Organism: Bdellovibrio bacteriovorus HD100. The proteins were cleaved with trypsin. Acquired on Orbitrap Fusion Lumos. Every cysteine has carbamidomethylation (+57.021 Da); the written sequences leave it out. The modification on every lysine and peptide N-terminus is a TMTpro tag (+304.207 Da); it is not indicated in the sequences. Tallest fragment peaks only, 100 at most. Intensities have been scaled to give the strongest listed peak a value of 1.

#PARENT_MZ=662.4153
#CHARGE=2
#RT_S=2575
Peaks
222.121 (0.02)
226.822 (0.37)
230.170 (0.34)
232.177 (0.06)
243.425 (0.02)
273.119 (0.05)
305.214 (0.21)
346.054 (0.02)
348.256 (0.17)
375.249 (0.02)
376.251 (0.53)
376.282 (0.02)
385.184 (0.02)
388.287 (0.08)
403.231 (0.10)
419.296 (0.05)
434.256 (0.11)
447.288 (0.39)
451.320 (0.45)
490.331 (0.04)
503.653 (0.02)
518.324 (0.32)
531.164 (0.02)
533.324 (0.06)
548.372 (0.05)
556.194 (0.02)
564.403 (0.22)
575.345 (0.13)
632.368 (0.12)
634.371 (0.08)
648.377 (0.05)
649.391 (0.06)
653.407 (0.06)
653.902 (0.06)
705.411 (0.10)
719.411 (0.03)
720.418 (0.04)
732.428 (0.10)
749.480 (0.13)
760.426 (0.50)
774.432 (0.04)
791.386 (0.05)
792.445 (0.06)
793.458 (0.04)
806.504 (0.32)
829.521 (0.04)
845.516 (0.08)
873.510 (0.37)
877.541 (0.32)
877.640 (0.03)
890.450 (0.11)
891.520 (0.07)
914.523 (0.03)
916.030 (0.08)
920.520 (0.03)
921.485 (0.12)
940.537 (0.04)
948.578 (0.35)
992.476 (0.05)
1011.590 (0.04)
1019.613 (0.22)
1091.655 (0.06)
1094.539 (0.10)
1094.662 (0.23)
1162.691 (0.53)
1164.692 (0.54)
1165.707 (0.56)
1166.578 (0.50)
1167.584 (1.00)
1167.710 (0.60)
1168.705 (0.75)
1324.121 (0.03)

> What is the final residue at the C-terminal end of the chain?
Lysine (K)

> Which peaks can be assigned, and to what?
cleaved tag (305.21), a1 (348.26), y4²⁺ (375.25), b1 (376.25), a2 (419.30), b2 (447.29), y1 (451.32), a3 (490.33), b3 (518.32), y2 (564.40), b4 (575.35), b5 (632.37), prec-H2O²⁺ (653.41), prec-NH3²⁺ (653.90), a6 (732.43), y4 (749.48), b6 (760.43), y5 (806.50), a7 (845.52), b7 (873.51), y6 (877.54), y7 (948.58)

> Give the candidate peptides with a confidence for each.
- AAAGGQLK | 0.99
Further peaks fit a co-eluting peptide: EVTASEIDR (2+), giving y3 (403.23), b2 (533.32), b3 (634.37), b4 (705.41), y7 (791.39), b5 (792.45), y8 (890.45), b6 (921.49)